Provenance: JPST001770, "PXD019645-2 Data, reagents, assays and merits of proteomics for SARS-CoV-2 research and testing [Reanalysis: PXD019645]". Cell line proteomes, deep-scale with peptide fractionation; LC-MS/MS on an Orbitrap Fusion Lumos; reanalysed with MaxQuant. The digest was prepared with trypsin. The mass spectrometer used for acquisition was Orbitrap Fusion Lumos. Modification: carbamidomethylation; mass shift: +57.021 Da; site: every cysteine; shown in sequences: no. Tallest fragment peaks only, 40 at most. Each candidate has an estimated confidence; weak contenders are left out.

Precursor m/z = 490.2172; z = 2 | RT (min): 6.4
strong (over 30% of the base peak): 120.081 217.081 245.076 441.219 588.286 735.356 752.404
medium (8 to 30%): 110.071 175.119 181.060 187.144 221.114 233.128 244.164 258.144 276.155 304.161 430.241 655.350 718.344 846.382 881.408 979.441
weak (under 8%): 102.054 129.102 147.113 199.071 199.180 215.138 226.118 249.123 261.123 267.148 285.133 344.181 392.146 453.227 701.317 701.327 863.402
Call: DEFFHER
Certainty: secure
Modifications: none
Elemental formula: C44H58N12O14
Monoisotopic mass: 978.4195 Da
Precursor error: +0.3 ppm
Intensity explained: 59%
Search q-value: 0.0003
Order not fixed by the main ion series: D1-E2
Matched peaks:
102.054	imm E
110.071	imm H
120.081	imm F
175.119	y1
217.081	a2
245.076	b2
285.133	int FH
304.161	y2
392.146	b3
441.219	y3
588.286	y4
735.356	y5
846.382	y6-H2O